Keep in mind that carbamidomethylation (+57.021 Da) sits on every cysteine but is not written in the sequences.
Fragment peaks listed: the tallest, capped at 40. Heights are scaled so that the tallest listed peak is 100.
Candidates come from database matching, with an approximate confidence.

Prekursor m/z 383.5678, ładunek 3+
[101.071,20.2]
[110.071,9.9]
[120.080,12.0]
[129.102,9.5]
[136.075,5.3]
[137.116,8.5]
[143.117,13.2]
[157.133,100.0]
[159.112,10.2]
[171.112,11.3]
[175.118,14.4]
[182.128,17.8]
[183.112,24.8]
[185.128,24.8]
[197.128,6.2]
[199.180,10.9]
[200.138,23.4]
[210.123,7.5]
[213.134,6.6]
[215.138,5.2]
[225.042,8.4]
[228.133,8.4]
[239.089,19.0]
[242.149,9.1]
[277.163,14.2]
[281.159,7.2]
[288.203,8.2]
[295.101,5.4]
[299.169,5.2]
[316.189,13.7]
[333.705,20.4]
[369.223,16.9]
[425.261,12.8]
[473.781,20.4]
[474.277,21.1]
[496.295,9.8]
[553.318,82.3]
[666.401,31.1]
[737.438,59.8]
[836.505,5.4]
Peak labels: 175.118 is y1 +R; 288.203 is y2 +L; 425.261 is y3 +H; 213.134 is y3^2+; 496.295 is y4 +A; 553.318 is y5 +G; 277.163 is y5^2+; 666.401 is y6 +L; 333.705 is y6^2+; 737.438 is y7 +A; 369.223 is y7^2+; 836.505 is y8 +V; 185.128 is b2 +AL; 474.277 is y9-17^2+; 157.133 is a2; 143.117 is int(VA-28); 171.112 is int(VA); 200.138 is int(QV-28); 228.133 is int(QV); 242.149 is int(LQ); 299.169 is int(QVA); 101.071 is immonium Q; 110.071 is immonium H
Proposed sequence: ALQVALGAHLR
Reliability: 99%
Precursor mass error: -0.9 ppm
Explained intensity: 73%
Protein match: 5-taurinomethyluridine-[tRNA] synthase subunit GTPB3, mitochondrial (GTPBP3, Q969Y2)
Taxon: Homo sapiens
Measured neutral mass: 1147.682 Da
Residues the ladder does not order: A1-L2

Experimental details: Taxonomy: Homo sapiens. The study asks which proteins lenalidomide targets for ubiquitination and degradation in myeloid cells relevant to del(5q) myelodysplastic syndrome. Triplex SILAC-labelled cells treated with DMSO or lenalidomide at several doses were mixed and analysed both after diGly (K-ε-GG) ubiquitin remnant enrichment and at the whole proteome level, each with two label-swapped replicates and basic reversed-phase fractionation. Sample conditions: extract: whole proteome; method: triplex SILAC (light/medium/heavy), basic reversed-phase fractionation, Q Exactive; silac mix: light lenalidomide 1 uM, medium lenalidomide 10 uM, heavy DMSO; fraction: 17. The digesting enzyme was trypsin. Fragmentation type: HCD.